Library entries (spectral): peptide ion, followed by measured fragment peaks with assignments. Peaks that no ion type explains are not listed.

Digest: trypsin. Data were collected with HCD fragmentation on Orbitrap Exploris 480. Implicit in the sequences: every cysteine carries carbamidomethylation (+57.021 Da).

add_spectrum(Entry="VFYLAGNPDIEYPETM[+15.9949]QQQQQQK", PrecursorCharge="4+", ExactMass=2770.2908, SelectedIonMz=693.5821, peaks=[(101.0714,39,"immonium Q"),(102.0552,35,"immonium E"),(120.0811,71,"immonium F"),(129.1026,74,"y1-H2O+"),(136.0761,100,"immonium Y"),(147.1132,25,"y1+"),(219.1499,31,"a2+"),(247.1450,27,"b2+"),(410.2061,26,"b3+"),(531.2864,12,"y4+"),(659.3571,14,"y5+"),(686.3334,14,"y11-H2O++"),(686.8193,18,"y11-NH3++"),(695.3239,72,"y11++"),(765.3881,16,"b7+"),(770.3929,12,"y6-NH3+"),(776.8668,18,"y12++"),(777.3646,21,"y12++ isotope"),(787.4042,12,"y6+"),(844.4305,12,"b8-H2O+"),(915.4674,12,"y7+"),(977.4691,18,"b9+")])
Probability: 99%

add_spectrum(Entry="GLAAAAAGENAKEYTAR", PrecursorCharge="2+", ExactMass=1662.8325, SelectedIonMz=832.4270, peaks=[(102.0551,30,"immonium E"),(143.0817,19,"internal-AA"),(143.1181,17,"a2+"),(171.1130,23,"b2+"),(175.1191,27,"y1+"),(242.1500,59,"b3+"),(285.1925,14,"a4+"),(313.1874,41,"b4+"),(356.2312,26,"a5+"),(384.2248,41,"b5+"),(427.2674,22,"a6+"),(455.2616,38,"b6+"),(510.2693,15,"y4+"),(526.2997,17,"b7+"),(605.2969,16,"y11++"),(639.3105,15,"y5+"),(640.8154,26,"y12++"),(676.3339,29,"y13++"),(711.8538,37,"y14++"),(747.3727,36,"y15++"),(823.4158,18,"precursor-H2O++"),(823.9244,33,"precursor-H2O++ isotope"),(824.4240,51,"precursor-H2O++ 2nd isotope"),(952.4868,24,"y8+"),(1081.5193,16,"y9+"),(1138.5494,100,"y10+"),(1209.5878,85,"y11+"),(1280.6243,72,"y12+"),(1351.6652,45,"y13+"),(1422.6989,14,"y14+")])
Probability: 99%

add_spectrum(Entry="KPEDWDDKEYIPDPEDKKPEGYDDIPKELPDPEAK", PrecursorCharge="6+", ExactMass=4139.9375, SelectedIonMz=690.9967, peaks=[(102.0553,20,"immonium E"),(129.1026,81,"y1-H2O+"),(136.0760,29,"immonium Y"),(147.1131,15,"y1+"),(185.0927,11,"internal-PD-CO"),(213.0873,49,"internal-PD"),(218.1503,37,"y2+"),(226.1541,30,"b2+"),(227.1029,27,"b4-NH3++"),(328.6661,14,"y6++"),(444.2460,94,"y4+"),(468.2856,11,"internal-IPKE"),(470.2252,17,"b4+"),(562.3049,31,"y10++"),(572.2440,18,"b9++"),(618.8397,12,"y11++"),(653.7864,60,"b10++"),(656.3251,47,"y6+"),(676.3572,11,"y12++"),(701.8198,12,"b11-NH3++"),(710.3267,100,"b11++"),(769.4108,11,"y7+"),(771.3277,21,"b6+"),(807.8523,13,"b13-NH3++"),(816.3679,80,"b13++"),(837.4240,57,"y22+++"),(886.3549,15,"b7+"),(898.4557,16,"y8+"),(908.1203,21,"y24+++"),(956.9603,22,"y17++"),(1123.6060,13,"y10+")])
Probability: 98%

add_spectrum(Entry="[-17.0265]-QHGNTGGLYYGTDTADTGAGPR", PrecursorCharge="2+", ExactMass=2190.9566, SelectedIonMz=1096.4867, peaks=[(249.0982,54,"b2+"),(306.1195,24,"b3+"),(329.1929,42,"y3+"),(392.1678,26,"a4+"),(420.1635,76,"b4+"),(457.2499,20,"y5+"),(503.2006,28,"b5-H2O+"),(521.2112,56,"b5+"),(558.2996,83,"y6+"),(578.2321,26,"b6+"),(635.2532,87,"b7+"),(720.3421,49,"a8+"),(748.3383,100,"b8+"),(845.4127,40,"y9+"),(911.4001,68,"b9+"),(960.4410,21,"y10+"),(1074.4652,26,"b10+"),(1118.5084,72,"y12+"),(1281.5784,43,"y13+"),(1444.6443,23,"y14+")])
Probability: 99%